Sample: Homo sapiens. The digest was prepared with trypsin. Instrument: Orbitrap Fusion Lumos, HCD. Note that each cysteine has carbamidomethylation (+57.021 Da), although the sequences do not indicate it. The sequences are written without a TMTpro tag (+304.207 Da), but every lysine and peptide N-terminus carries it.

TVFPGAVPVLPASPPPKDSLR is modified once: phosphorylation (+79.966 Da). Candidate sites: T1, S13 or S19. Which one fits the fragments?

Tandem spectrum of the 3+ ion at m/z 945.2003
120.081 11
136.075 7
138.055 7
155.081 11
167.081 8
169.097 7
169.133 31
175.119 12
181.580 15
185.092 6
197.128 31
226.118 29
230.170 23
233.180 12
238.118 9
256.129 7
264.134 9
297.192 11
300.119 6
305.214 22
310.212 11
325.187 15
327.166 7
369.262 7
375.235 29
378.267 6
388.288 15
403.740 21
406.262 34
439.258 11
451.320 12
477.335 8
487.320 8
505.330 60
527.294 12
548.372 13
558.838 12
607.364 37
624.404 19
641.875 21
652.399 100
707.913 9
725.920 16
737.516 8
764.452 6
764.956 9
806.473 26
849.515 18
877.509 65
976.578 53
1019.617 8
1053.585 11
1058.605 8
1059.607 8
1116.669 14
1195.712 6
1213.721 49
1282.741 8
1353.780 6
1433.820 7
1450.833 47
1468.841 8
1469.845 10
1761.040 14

The signal assigned to y3 at 375.235, y8(2+) at 607.364 and y8 at 1213.721 is compatible with S13 and not with S19. The fragment evidence, b2 at 505.330, b3 at 652.399 and b6 at 877.509, agrees with S13 but not with T1. The site is S13, that is, TVFPGAVPVLPAS(+79.97)PPPKDSLR.

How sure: 0.99
Peaks accounted for: 175.12: y1, 375.24: y3, 1019.62: y6, 1116.67: y7, 558.84: y7(2+), 1213.72: y8, 607.36: y8(2+), 406.26: b1, 505.33: b2, 652.40: b3, 806.47: b5, 877.51: b6, 976.58: b7, 1195.71: y8-18, 1282.74: y9-98, 641.88: y9-98(2+), 1353.78: y10-98, 1450.83: y11-98, 725.92: y11-98(2+), 487.32: b2-18, 378.27: a1, 477.34: a2, 624.40: a3, 849.52: a6, 155.08: PG internal, 169.10: PA internal, 169.13: VP-28 internal, 197.13: VP internal, 226.12: PGA internal, 310.21: PVL internal, 325.19: PGAV internal, 120.08: Imm-F, 305.21: cleaved tag